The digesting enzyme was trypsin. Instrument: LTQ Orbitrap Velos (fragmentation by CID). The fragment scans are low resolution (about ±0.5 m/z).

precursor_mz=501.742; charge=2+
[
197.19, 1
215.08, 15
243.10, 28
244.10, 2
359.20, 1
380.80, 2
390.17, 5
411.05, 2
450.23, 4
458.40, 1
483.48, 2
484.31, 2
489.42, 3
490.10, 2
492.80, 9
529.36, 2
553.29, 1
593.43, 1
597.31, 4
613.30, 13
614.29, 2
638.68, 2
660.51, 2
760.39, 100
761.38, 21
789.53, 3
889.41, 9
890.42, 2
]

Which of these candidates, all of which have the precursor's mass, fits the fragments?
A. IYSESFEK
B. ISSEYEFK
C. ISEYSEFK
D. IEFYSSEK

D, namely IEFYSSEK. The number of matched b and y ions is 2 for A, 1 for B, 2 for C and 8 for D.

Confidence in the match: 99%
Peak labels: 760.39 = y6; 243.10 = b2; 761.38 = y6+i; 215.08 = a2; 613.30 = y5; 889.41 = y7; 492.80 = p-H2O(2+); 390.17 = b3; 450.23 = y4; 380.80 = y6(2+); 890.42 = y7+i; 614.29 = y5+i; 553.29 = b4